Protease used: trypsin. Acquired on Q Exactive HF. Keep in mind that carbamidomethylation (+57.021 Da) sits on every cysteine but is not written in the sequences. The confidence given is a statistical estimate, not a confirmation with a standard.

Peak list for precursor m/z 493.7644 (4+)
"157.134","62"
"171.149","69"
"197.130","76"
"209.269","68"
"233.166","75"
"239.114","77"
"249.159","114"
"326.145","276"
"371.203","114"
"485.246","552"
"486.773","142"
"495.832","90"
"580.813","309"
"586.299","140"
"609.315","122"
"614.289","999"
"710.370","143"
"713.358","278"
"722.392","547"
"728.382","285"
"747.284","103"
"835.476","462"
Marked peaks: {"y5": 609.315, "y6 +I": 722.392, "y7 +I": 835.476, "y8²⁺ +H": 486.773, "y10²⁺ +ST": 580.813, "b3 +RVD": 371.203, "b5 +GG": 485.246, "b6 +E": 614.289, "b7 +V": 713.358, "internal TH": 239.114, "internal STH": 326.145}
Leading candidate: RVDGGEVVSTHIIARPHE (confidence 99%)
PTMs: none
Elemental formula: C84H138N28O27
Error: -0.1 ppm
Bond coverage: 9 of 17
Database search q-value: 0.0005
Neutral mass: 1971.028 Da
Residues the ladder does not order: R1-D3, S9-T10, A14-E18